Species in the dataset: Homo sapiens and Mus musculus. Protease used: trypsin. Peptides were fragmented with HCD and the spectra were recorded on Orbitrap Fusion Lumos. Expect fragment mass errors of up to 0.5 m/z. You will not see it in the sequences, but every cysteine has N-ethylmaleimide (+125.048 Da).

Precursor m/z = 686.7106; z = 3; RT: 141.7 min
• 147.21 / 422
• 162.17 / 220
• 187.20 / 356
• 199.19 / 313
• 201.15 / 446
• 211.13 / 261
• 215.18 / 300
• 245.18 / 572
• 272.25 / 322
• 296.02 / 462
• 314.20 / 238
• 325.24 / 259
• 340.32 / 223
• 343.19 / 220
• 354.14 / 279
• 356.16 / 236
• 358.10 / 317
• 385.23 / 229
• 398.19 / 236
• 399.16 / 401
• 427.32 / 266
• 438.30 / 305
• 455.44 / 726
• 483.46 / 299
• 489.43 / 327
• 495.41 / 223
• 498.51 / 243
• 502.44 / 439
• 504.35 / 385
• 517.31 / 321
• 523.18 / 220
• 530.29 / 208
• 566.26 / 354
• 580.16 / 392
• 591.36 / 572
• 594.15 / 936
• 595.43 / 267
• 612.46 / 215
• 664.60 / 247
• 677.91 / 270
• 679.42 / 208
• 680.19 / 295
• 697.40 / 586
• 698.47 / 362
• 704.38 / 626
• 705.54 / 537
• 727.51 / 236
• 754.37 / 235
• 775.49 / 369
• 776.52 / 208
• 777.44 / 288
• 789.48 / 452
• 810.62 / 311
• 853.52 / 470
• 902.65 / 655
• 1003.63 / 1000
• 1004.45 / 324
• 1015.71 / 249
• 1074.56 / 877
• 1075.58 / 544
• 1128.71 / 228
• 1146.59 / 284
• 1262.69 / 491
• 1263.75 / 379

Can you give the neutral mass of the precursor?
2057.110 Da; that is (m/z − 1.00728) times 3.

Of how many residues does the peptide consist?
20 residues in total.

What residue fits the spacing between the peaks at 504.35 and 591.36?
The difference is 87.01, which corresponds to serine (S), residue mass 87.03.

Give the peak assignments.
* 147.21 = y1+
* 187.20 = a2+
* 215.18 = b2+
* 314.20 = b3+
* 427.32 = b10++
* 502.44 = y8++
* 504.35 = y4+
* 591.36 = y5+
* 677.91 = b14++
* 679.42 = b8-H2O+
* 697.40 = b8+
* 704.38 = y6+
* 775.49 = y7+
* 776.52 = y7+ isotope
* 853.52 = b10+
* 1003.63 = y8+
* 1004.45 = y8+ isotope
* 1074.56 = y9+
* 1075.58 = y9+ isotope
* 1262.69 = y11+
* 1263.75 = y11+ isotope

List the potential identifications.
ITVVGVGAVGMACAISILMK
Probability correct: 99%

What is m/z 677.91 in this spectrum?
The peak at m/z 677.91 comes from b14++, that is, the first 14 residues (ITVVGVGAVGMACA), charge 2+.

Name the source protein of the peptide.
L-lactate dehydrogenase A chain (LDHA, P00338, Homo sapiens), residues 23 to 42; the same sequence is also encoded elsewhere (other genes: 1).